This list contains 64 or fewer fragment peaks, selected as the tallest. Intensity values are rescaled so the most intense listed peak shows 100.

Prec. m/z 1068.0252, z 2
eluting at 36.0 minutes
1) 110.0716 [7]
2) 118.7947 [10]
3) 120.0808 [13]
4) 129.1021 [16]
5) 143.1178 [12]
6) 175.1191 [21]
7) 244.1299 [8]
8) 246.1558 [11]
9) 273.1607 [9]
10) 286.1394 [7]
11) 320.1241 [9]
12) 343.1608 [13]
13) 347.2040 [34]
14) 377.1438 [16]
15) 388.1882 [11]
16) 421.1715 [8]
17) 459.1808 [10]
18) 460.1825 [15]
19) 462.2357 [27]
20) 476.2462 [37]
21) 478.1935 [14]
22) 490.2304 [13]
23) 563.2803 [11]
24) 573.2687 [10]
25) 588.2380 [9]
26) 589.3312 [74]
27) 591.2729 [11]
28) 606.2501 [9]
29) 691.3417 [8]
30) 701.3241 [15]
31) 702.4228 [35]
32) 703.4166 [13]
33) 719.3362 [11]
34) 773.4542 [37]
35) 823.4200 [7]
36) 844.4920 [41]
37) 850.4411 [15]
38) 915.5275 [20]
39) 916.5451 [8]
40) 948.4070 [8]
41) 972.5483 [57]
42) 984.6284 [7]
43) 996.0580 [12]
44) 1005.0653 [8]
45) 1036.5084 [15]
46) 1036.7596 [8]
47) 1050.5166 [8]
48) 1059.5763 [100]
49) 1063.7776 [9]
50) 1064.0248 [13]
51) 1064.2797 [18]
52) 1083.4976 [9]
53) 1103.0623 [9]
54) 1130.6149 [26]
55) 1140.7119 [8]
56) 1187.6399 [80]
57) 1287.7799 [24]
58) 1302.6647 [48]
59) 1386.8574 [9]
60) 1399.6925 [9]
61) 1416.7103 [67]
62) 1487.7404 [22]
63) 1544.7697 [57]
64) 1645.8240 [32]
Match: GIDGFTGANDGASGAAAILETAR
Confidence: 0.99
Runners-up: none
Modifications: none
Elemental formula: C89H143N27O34
Mass error: +3.2 ppm
Explained intensity: 72%
Bond coverage: 19 of 22
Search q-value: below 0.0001
From protein: Peptidase M28 (Amuc_0134, B2ULT4)
Location: 130-152
Organism: Akkermansia muciniphila
Observed mass: 2134.036 Da
Stretches of unproven order: G1-D3, A17-I18
Ion assignments:
1) 110.0716 [7] unassigned
2) 118.7947 [10] unassigned
3) 120.0808 [13] F immonium
4) 129.1021 [16] unassigned
5) 143.1178 [12] a2
6) 175.1191 [21] y1
7) 244.1299 [8] unassigned
8) 246.1558 [11] y2
9) 273.1607 [9] unassigned
10) 286.1394 [7] b3
11) 320.1241 [9] internal-DGF
12) 343.1608 [13] b4
13) 347.2040 [34] y3
14) 377.1438 [16] unassigned
15) 388.1882 [11] unassigned
16) 421.1715 [8] internal-DGFT
17) 459.1808 [10] unassigned
18) 460.1825 [15] unassigned
19) 462.2357 [27] a5
20) 476.2462 [37] y4
21) 478.1935 [14] unassigned
22) 490.2304 [13] b5
23) 563.2803 [11] a6
24) 573.2687 [10] b6-H2O
25) 588.2380 [9] unassigned
26) 589.3312 [74] y5
27) 591.2729 [11] b6
28) 606.2501 [9] unassigned
29) 691.3417 [8] a8
30) 701.3241 [15] b8-H2O
31) 702.4228 [35] unassigned
32) 703.4166 [13] unassigned
33) 719.3362 [11] b8
34) 773.4542 [37] y7
35) 823.4200 [7] unassigned
36) 844.4920 [41] y8
37) 850.4411 [15] unassigned
38) 915.5275 [20] y9
39) 916.5451 [8] unassigned
40) 948.4070 [8] b10
41) 972.5483 [57] y10
42) 984.6284 [7] unassigned
43) 996.0580 [12] unassigned
44) 1005.0653 [8] unassigned
45) 1036.5084 [15] unassigned
46) 1036.7596 [8] unassigned
47) 1050.5166 [8] unassigned
48) 1059.5763 [100] y11
49) 1063.7776 [9] unassigned
50) 1064.0248 [13] unassigned
51) 1064.2797 [18] unassigned
52) 1083.4976 [9] unassigned
53) 1103.0623 [9] unassigned
54) 1130.6149 [26] y12
55) 1140.7119 [8] unassigned
56) 1187.6399 [80] y13
57) 1287.7799 [24] unassigned
58) 1302.6647 [48] y14
59) 1386.8574 [9] unassigned
60) 1399.6925 [9] y15-NH3
61) 1416.7103 [67] y15
62) 1487.7404 [22] y16
63) 1544.7697 [57] y17
64) 1645.8240 [32] y18

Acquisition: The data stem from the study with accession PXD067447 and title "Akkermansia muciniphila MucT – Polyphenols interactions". Sample origin: Akkermansia muciniphila ATCC BAA-835. Experimental condition: strain: MucT (ATCC BAA-835); material: cells; medium: basal medium; treatment: vehicle control; time: 21 h. The proteins had been digested by trypsin. Instrument and fragmentation method: Orbitrap Exploris 480, HCD.